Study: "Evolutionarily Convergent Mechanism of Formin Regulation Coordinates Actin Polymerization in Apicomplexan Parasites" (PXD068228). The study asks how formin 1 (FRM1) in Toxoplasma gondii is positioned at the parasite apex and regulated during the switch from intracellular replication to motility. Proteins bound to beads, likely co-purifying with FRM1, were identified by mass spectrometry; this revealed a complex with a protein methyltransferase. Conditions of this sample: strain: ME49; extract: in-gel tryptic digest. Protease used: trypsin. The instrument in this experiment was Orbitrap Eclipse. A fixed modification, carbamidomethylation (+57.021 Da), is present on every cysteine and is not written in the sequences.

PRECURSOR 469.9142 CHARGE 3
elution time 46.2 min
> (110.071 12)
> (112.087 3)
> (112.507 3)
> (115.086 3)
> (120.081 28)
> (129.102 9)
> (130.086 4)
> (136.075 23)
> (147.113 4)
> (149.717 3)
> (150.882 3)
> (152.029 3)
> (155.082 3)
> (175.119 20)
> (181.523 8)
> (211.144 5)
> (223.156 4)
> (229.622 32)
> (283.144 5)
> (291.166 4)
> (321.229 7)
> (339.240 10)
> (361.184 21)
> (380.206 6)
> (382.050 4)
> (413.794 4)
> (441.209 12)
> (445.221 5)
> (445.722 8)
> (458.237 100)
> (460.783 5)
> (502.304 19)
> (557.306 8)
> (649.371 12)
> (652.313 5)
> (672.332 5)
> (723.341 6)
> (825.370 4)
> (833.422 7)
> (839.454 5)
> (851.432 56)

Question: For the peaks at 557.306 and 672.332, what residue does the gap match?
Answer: The residue matching the gap of 115.026 is aspartate (D), residue mass 115.027.

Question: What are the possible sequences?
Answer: {"KPIYFSDVPGER": "99%"}

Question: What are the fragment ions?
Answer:
m/z 112.087: imm(R-NH3)
m/z 120.081: imm(F)
m/z 136.075: imm(Y)
m/z 155.082: PG internal
m/z 175.119: y1
m/z 211.144: PI internal
m/z 229.622: y4 2+
m/z 321.229: b3-H2O
m/z 339.240: b3
m/z 361.184: y3
m/z 441.209: y4-NH3
m/z 458.237: y4
m/z 502.304: b4
m/z 557.306: y5
m/z 649.371: b5
m/z 672.332: y6
m/z 723.341: PIYFSD internal
m/z 833.422: b7-H2O
m/z 851.432: b7

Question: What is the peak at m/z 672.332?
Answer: At m/z 672.332 the ion is y6, which denotes the last 6 residues (DVPGER), charge 1+.